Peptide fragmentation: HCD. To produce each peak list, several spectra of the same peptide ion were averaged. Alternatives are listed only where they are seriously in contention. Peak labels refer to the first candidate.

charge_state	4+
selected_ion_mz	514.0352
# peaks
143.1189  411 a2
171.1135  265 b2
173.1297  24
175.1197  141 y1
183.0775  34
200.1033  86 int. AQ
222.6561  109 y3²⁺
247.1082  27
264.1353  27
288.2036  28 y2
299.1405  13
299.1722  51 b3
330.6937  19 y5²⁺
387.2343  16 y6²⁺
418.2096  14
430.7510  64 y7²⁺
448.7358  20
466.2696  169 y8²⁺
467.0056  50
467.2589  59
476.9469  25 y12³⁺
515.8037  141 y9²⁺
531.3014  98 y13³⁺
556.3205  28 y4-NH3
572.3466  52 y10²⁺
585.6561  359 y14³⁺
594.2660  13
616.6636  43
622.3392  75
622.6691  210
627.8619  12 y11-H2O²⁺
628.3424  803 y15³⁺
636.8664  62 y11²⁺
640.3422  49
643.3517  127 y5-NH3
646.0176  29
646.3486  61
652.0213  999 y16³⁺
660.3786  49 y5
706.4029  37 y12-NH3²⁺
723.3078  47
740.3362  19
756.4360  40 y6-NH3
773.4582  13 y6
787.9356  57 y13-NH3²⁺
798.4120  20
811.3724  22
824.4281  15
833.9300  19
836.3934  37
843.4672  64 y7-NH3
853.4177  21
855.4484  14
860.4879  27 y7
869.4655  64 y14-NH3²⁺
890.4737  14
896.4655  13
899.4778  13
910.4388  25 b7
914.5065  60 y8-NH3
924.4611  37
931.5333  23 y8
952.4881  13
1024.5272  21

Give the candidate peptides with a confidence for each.
1. VAQYYRELVASLSERLR - 99%

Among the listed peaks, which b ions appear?
b2, b3 and b7.

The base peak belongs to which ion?
m/z 652.0213: y16³⁺, the last 16 residues (AQYYRELVASLSERLR), charge 3+.

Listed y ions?
y1, y2, y3, y5, y6, y7, y8, y9, y10, y11, y12, y13, y14, y15 and y16.